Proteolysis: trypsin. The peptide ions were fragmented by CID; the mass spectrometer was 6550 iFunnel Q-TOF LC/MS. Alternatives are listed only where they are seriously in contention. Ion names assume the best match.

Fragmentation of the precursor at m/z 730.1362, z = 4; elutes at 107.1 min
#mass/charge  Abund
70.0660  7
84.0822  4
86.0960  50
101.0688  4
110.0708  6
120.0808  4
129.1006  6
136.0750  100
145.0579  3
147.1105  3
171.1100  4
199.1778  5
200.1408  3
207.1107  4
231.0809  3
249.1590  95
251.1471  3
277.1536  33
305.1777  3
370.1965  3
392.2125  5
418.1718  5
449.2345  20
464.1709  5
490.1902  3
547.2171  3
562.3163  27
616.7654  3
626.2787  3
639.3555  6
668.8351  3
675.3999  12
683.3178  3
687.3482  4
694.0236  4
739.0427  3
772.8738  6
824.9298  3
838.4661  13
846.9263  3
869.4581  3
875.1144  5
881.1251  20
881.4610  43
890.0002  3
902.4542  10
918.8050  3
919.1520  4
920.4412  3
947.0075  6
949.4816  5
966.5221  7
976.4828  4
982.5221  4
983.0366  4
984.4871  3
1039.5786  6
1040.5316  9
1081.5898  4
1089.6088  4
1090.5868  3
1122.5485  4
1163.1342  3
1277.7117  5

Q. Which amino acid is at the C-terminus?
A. Lysine [K].

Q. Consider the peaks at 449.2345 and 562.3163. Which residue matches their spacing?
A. The separation is 113.0818, consistent with leucine or isoleucine (L/I) at residue mass 113.0841.

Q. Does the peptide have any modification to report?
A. None to report.

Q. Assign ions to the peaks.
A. y1+ +K at 147.1105, y3+ +SA at 305.1777, y4+ +S at 392.2125, y5+ +G at 449.2345, y6+ +L at 562.3163, y7+ +L at 675.3999, y8+ +Y at 838.4661, y9+ +Q at 966.5221, y12+ +PTI at 1277.7117, y12++ at 639.3555, y17++ at 947.0075, y18++ +A at 982.5221, y20++ +TL at 1089.6088, y21++ +F at 1163.1342, y25+++ at 881.1251, y26+++ +L at 918.8050, b2+ +YL at 277.1536, b18++ at 976.4828, b19++ +Q at 1040.5316, b19+++ at 694.0236, y1-H2O+ at 129.1006, y9-NH3+ at 949.4816, a2+ at 249.1590, int(LH) at 251.1471, imm P at 70.0660, imm L/I at 86.0960, imm H at 110.0708, imm F at 120.0808, imm Y at 136.0750, y25+++ isotope at 881.4610

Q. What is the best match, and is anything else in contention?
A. YLGGDSFTLADLHHLPTIQYLLGSSAK
Confidence: 0.99

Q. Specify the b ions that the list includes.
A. b2, b18 and b19.